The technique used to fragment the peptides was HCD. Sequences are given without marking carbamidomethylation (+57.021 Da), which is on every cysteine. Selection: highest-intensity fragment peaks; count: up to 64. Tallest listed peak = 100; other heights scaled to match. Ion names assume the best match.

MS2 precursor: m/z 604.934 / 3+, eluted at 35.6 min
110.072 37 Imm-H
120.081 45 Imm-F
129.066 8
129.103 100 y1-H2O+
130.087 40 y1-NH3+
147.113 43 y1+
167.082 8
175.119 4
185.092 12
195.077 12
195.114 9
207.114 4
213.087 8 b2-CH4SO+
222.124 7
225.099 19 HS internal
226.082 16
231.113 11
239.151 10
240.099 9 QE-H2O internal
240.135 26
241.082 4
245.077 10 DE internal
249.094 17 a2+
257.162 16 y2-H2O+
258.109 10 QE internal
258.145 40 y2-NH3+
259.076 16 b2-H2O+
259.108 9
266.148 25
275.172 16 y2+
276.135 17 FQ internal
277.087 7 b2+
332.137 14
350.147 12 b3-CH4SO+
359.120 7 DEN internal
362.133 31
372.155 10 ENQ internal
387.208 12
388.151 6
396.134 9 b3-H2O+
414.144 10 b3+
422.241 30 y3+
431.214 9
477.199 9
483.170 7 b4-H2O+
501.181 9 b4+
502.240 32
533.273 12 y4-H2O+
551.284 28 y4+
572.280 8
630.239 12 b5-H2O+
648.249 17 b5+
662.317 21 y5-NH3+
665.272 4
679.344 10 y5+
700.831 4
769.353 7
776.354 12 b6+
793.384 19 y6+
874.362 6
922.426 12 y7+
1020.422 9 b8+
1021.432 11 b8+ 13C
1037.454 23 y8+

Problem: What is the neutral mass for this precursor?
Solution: In daltons, 1811.780, from (m/z − 1.00728) × 3.

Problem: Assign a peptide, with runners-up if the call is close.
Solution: M[Oxidation]EHSFKDENQEFQK (high, 99%)

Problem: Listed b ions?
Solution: b2, b3, b4, b5, b6 and b8.

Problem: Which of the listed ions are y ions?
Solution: y1, y2, y3, y4, y5, y6, y7 and y8.

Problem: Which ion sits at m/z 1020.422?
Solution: The ion b8+ gives the peak at m/z 1020.422; it corresponds to the first 8 residues (MEHSFKDE), charge 1+.